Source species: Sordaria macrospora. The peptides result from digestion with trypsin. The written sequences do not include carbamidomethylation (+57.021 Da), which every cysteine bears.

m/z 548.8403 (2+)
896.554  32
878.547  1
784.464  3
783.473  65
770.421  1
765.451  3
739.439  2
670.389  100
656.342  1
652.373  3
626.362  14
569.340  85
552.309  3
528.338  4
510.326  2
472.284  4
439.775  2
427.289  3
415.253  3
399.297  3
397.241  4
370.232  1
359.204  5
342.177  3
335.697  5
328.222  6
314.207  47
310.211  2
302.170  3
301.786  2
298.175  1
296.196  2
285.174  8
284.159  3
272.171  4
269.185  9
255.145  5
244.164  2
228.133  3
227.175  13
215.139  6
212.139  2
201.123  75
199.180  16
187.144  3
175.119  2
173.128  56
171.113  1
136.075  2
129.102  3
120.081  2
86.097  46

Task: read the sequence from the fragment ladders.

Precursor m/z 548.8403 at 2+ works out to 1095.666 Da neutral mass.

y ladder from the C-terminus, baseline water + proton = 19.018:
y1 175.119: +156.101 = R
y2 272.171: +97.052 = P
y3 359.204: +87.033 = S
y4 472.284: +113.080 = L/I
y5 569.340: +97.056 = P
y6 670.389: +101.049 = T
y7 783.473: +113.084 = L/I
y8 896.554: +113.081 = L/I
Remaining mass between the last y ion and MH+: 200.12 = possibly L/I + S, or T + V

b series, N-terminal residue first, counted from a proton (1.007):
b2 201.123: +200.116 = possibly L/I + S, or T + V
b3 314.207: +113.084 = L/I
b4 427.289: +113.082 = L/I
b5 528.338: +101.049 = T

Combined: <gap 200.116>LLTPLSPR. These steps give only the mass of each gap. L is written for L/I.

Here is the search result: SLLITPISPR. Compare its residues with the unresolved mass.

200.116: SL, 200.116 by calculation
Whole peptide: calculated 1095.665 Da, measured 1095.666.

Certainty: 0.99
What each peak is: [(670.389, "y6"), (569.340, "y5"), (201.123, "b2"), (783.473, "y7"), (173.128, "a2"), (314.207, "b3"), (86.097, "imm(L/I)"), (896.554, "y8"), (199.180, "internal LL-28"), (227.175, "internal LL"), (285.174, "y5^2+"), (215.139, "internal IT"), (328.222, "internal LIT"), (255.145, "y2-17"), (359.204, "y3"), (335.697, "y6^2+"), (472.284, "y4"), (272.171, "y2"), (528.338, "b5"), (427.289, "b4"), (342.177, "y3-17"), (552.309, "y5-17"), (652.373, "y6-18"), (399.297, "a4"), (187.144, "internal IT-28"), (439.775, "y8-18^2+"), (296.196, "b3-18"), (510.326, "b5-18"), (175.119, "y1"), (310.211, "internal LIT-18"), (878.547, "y8-18"), (298.175, "internal PIS")]